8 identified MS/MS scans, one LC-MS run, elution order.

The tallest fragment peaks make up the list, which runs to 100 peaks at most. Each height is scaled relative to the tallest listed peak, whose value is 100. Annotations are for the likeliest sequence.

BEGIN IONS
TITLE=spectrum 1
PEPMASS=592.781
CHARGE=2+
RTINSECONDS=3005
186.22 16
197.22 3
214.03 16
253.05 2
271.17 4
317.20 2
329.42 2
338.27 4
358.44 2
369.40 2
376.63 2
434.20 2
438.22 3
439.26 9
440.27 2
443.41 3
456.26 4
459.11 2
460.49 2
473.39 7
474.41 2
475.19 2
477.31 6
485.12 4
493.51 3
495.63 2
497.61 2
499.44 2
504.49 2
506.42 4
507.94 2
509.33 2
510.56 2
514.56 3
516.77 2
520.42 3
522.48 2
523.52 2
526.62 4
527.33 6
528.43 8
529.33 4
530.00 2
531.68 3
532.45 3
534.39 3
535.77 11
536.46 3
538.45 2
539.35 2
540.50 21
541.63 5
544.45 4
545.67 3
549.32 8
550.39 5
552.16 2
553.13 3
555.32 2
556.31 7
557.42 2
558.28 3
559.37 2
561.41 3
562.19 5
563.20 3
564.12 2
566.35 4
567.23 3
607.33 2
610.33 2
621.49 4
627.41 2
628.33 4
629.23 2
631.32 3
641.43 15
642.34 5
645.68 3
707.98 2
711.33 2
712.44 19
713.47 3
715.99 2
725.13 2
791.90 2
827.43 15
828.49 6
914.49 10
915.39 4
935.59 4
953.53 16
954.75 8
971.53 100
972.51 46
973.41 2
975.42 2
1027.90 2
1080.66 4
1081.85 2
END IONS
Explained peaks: 338.27 = y2 +YR | 439.26 = y3 +T | 540.50 = y4 +T | 641.43 = y5 +T | 712.44 = y6 +A | 827.43 = y7 +D | 914.49 = y8 +S | 971.53 = y9 +G | 535.77 = y10^2+ +V | 214.03 = b2 +NV | 271.17 = b3 +G | 473.39 = b5 +SD | 544.45 = b6 +A | 953.53 = y9-H2O | 197.22 = b2-NH3 | 456.26 = b5-NH3 | 628.33 = b7-NH3 | 186.22 = a2 | 440.27 = y3 isotope | 474.41 = b5 isotope | 541.63 = y4 isotope | 629.23 = b7-NH3 isotope | 642.34 = y5 isotope | 713.47 = y6 isotope | 828.49 = y7 isotope | 915.39 = y8 isotope | 972.51 = y9 isotope
Plausible peptides: {"NVGSDATTTYR": "confident, 99%"}

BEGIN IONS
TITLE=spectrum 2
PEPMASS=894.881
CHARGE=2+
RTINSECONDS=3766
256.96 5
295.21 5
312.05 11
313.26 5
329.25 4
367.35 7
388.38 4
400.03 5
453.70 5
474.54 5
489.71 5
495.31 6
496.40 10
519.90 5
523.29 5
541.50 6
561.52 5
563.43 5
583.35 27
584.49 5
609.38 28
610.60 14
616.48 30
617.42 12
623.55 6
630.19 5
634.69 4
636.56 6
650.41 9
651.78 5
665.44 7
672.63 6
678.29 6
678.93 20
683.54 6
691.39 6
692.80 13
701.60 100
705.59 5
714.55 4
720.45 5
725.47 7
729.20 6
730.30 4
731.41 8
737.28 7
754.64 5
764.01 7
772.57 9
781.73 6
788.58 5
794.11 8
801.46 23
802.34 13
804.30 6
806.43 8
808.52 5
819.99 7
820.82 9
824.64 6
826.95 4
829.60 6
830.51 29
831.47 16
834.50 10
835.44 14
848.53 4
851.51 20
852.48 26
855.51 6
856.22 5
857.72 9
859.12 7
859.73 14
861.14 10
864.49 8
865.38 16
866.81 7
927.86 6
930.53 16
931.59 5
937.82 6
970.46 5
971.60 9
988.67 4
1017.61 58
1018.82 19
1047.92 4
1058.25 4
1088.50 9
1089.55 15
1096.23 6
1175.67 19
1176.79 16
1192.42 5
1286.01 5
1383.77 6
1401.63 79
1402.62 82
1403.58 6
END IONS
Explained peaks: 496.40 = y4 | 583.35 = y5 +S | 714.55 = y6 +M | 801.46 = y7 +S | 930.53 = y8 +E | 1017.61 = y9 +S | 1088.50 = y10 +A | 1175.67 = y11 +S | 1401.63 = y13 +PE | 794.11 = y16^2+ +GGA | 388.38 = b5 | 772.57 = b9 | 859.73 = b10 +S | 988.67 = b11 +E | 1383.77 = y13-H2O | 683.54 = b8-H2O | 970.46 = b11-H2O | 701.60 = y13^2+ or b8 | 584.49 = y5 isotope | 802.34 = y7 isotope | 931.59 = y8 isotope | 1176.79 = y11 isotope | 1402.62 = y13 isotope
Plausible peptides: {"MAGGAPESASESMSYASR": "confident, 99%"}

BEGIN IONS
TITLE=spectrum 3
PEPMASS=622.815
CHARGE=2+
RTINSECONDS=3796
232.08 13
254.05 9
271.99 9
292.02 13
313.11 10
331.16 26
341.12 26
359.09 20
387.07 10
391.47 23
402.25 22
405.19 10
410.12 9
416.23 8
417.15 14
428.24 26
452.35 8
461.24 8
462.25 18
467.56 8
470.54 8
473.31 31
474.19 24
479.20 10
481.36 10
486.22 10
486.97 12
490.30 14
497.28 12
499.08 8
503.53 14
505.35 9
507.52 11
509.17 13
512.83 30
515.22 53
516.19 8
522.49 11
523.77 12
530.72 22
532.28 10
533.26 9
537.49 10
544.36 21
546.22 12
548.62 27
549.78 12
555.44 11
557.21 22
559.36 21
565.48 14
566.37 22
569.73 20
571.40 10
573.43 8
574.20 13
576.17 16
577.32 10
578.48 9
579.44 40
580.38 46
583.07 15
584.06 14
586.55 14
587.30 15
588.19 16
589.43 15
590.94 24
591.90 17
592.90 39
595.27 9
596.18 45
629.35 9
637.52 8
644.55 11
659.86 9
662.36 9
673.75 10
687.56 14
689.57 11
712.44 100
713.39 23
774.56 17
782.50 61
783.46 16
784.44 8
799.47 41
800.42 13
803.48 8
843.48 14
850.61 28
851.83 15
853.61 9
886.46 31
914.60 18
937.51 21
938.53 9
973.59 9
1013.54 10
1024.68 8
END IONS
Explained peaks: 232.08 = y2 +GR | 402.25 = y4 +AV | 473.31 = y5 +A | 544.36 = y6 +A | 712.44 = y8 +PA | 799.47 = y9 +S | 886.46 = y10 +S | 973.59 = y11 +S | 359.09 = b4 | 533.26 = b6 +SS | 843.48 = b10 | 1013.54 = b12 +AV | 254.05 = b3-H2O | 341.12 = b4-H2O | 428.24 = b5-H2O | 515.22 = b6-H2O | 331.16 = y3 or a4 | 516.19 = b6-H2O isotope | 713.39 = y8 isotope | 800.42 = y9 isotope
Plausible peptides: {"[Acetyl]-AASSSSPAAAAVGR": "confident, 99%"}

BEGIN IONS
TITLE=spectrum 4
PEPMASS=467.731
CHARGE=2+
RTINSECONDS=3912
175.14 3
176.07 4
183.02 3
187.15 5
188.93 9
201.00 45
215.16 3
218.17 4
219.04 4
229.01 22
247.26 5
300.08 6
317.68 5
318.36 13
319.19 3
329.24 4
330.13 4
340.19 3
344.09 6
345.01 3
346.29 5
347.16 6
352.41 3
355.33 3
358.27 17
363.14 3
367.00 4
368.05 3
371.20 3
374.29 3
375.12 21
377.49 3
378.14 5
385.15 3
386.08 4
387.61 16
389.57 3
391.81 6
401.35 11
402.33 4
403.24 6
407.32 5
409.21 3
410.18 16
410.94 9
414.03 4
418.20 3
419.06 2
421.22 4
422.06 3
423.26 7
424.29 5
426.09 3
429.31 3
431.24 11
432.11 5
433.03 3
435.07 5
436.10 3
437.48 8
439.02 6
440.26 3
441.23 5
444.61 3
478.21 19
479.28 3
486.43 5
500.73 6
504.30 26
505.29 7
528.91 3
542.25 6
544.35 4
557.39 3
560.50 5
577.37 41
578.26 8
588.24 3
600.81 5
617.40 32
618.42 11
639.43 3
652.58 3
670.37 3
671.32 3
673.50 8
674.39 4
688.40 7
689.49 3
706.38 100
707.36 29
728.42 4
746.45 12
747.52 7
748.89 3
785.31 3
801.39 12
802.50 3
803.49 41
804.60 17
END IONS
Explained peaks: 247.26 = y2 +LD | 375.12 = y3 +K | 504.30 = y4 +E | 617.40 = y5 +L | 746.45 = y6 +E | 803.49 = y7 +G | 431.24 = b4 | 688.40 = b6 +EK | 801.39 = b7 +L | 401.35 = b7^2+ | 358.27 = y3-NH3 | 728.42 = y6-H2O | 542.25 = b5-H2O | 670.37 = b6-H2O | 432.11 = b4 isotope | 505.29 = y4 isotope | 618.42 = y5 isotope | 689.49 = b6 isotope | 747.52 = y6 isotope | 802.50 = b7 isotope | 804.60 = y7 isotope
Plausible peptides: {"MGELEKLD": "confident, 99%"}

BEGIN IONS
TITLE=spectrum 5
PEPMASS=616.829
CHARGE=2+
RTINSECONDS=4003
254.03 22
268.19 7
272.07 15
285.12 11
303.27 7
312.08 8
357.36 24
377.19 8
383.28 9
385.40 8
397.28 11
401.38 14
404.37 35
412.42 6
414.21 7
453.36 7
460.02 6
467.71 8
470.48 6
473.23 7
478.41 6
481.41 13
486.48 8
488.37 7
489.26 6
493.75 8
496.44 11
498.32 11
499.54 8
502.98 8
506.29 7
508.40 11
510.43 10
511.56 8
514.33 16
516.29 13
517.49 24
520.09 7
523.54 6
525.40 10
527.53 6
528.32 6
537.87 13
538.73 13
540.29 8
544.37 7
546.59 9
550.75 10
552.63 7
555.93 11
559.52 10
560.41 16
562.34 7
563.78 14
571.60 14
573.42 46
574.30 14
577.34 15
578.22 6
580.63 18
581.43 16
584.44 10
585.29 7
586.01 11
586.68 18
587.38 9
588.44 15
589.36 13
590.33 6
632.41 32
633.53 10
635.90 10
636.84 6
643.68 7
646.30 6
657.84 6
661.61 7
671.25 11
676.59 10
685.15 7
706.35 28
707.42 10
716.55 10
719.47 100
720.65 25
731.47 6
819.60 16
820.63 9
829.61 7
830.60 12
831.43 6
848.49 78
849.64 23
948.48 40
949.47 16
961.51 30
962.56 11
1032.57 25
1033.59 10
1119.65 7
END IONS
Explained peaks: 303.27 = y2 +QR | 404.37 = y3 +T | 517.49 = y4 +I | 632.41 = y5 +D | 719.47 = y6 +S | 848.49 = y7 +E | 961.51 = y8 +L | 481.41 = y8^2+ | 1032.57 = y9 +A | 1119.65 = y10 +S | 560.41 = y10^2+ | 385.40 = b4 | 514.33 = b5 +E | 716.55 = b7 +SD | 829.61 = b8 +I | 496.44 = b5-H2O | 357.36 = a4 | 573.42 = a6 | 633.53 = y5 isotope | 720.65 = y6 isotope | 849.64 = y7 isotope | 962.56 = y8 isotope | 1033.59 = y9 isotope
Plausible peptides: {"ISALESDITQR": "confident, 99%"}

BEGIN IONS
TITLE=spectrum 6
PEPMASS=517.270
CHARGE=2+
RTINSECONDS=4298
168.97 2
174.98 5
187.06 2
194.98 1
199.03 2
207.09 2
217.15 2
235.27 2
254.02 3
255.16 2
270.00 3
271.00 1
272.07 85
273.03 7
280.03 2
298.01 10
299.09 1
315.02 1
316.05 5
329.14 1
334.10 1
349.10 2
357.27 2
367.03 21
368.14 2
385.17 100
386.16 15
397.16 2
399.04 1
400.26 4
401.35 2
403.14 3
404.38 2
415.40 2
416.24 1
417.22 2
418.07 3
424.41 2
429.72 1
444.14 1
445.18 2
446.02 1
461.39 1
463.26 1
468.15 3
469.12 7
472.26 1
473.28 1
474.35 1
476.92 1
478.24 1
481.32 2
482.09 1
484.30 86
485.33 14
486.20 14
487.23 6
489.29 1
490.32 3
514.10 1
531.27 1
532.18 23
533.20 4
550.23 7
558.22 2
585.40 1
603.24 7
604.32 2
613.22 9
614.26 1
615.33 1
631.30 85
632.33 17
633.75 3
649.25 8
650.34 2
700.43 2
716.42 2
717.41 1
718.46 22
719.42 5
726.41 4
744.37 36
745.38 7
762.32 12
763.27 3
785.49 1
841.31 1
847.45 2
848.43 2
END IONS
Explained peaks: 174.98 = y1 +R | 272.07 = y2 +P | 385.17 = y3 +I | 484.30 = y4 +V | 631.30 = y5 +F | 718.46 = y6 +S | 187.06 = b2 +EG | 316.05 = b3 +E | 403.14 = b4 +S | 550.23 = b5 +F | 649.25 = b6 +V | 762.32 = b7 +I | 254.02 = y2-H2O | 168.97 = b2-H2O | 298.01 = b3-H2O | 532.18 = b5-H2O | 744.37 = b7-H2O | 386.16 = y3 isotope | 485.33 = y4 isotope | 533.20 = b5-H2O isotope | 632.33 = y5 isotope | 650.34 = b6 isotope | 719.42 = y6 isotope | 745.38 = b7-H2O isotope | 763.27 = b7 isotope
Plausible peptides: {"EGESFVIPR": "confident, 99%"}

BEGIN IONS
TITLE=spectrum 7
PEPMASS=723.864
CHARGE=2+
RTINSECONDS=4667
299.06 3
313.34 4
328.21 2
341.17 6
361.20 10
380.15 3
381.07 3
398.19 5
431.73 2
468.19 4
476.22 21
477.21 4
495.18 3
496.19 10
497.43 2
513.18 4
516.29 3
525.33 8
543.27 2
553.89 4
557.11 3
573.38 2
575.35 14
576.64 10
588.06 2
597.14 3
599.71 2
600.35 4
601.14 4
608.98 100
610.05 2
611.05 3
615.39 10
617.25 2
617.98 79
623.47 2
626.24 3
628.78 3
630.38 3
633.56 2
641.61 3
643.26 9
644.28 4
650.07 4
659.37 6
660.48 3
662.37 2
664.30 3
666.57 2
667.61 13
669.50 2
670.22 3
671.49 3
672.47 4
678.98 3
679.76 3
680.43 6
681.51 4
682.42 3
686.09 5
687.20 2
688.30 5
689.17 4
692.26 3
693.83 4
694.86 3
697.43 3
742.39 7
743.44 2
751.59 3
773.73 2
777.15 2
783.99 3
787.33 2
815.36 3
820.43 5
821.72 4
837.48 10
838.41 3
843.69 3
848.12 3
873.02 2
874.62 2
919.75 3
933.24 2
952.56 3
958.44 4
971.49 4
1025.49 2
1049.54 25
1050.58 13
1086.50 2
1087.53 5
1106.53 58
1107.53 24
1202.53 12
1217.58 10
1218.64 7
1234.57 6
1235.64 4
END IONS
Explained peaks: 361.20 = y3 +SVR | 476.22 = y4 +D | 575.35 = y5 +V | 837.48 = y7 +DF | 1049.54 = y9 +PD | 525.33 = y9^2+ | 1106.53 = y10 +G | 1234.57 = y11 +Q | 617.98 = y11^2+ | 667.61 = y12^2+ +V | 341.17 = b3 +IVQ | 398.19 = b4 +G | 971.49 = b9 | 1086.50 = b10 +D | 820.43 = y7-NH3 | 1217.58 = y11-NH3 | 608.98 = y11-H2O^2+ | 380.15 = b4-H2O | 838.41 = y7 isotope | 1050.58 = y9 isotope | 1107.53 = y10 isotope | 1218.64 = y11-NH3 isotope | 1235.64 = y11 isotope
Plausible peptides: {"IVQGPDDFVDSVR": "confident, 99%"}

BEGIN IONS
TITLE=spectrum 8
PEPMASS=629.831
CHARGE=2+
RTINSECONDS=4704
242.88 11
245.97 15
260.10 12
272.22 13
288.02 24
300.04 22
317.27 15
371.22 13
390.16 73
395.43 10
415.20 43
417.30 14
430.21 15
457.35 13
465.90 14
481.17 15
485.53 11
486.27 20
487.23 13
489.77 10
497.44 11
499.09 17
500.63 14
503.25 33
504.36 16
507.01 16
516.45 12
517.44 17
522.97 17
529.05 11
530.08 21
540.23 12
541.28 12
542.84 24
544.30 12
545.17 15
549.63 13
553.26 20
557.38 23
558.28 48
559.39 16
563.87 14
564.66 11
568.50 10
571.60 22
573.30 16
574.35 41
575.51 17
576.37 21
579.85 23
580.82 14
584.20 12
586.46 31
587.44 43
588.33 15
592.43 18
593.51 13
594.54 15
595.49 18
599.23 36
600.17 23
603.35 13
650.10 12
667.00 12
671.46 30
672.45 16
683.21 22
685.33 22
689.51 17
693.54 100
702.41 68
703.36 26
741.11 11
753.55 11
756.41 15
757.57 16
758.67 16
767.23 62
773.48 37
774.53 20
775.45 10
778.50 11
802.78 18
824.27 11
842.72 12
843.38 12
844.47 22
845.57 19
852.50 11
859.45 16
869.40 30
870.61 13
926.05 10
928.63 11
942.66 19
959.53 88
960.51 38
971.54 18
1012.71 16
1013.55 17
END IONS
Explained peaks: 390.16 = y3 +SQR | 503.25 = y4 +L | 574.35 = y5 +A | 702.41 = y6 +Q | 773.48 = y7 +A | 844.47 = y8 +A | 959.53 = y9 +D | 415.20 = b3 +LWD | 486.27 = b4 +A | 685.33 = b6 +AQ | 756.41 = b7 +A | 869.40 = b8 +L | 272.22 = a2 | 575.51 = y5 isotope | 703.36 = y6 isotope | 774.53 = y7 isotope | 960.51 = y9 isotope
Plausible peptides: {"LWDAAQALSQR": "confident, 99%"}

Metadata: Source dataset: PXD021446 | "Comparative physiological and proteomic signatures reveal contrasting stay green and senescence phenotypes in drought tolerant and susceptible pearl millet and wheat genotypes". Organisms in this study: Triticum aestivum and [Pennisetum] glaucum subsp. monodii. SDS/phenol protein extraction, SDS-PAGE pre-fractionation, in-gel trypsin digestion; 1 µg peptides on EASY-Spray C18 50 cm column, 90 min gradient, nESI-MS/MS on LTQ Orbitrap Elite, top-20 CID data-dependent acquisition; NSAF label-free quantification. Sample details: extract: total protein, SDS-PAGE pre-fractionated, in-gel tryptic digest. The peptides result from digestion with trypsin. Recorded with CID fragmentation (instrument: LTQ Orbitrap Elite). Low-resolution MS/MS; allow 0.5 m/z on fragment masses.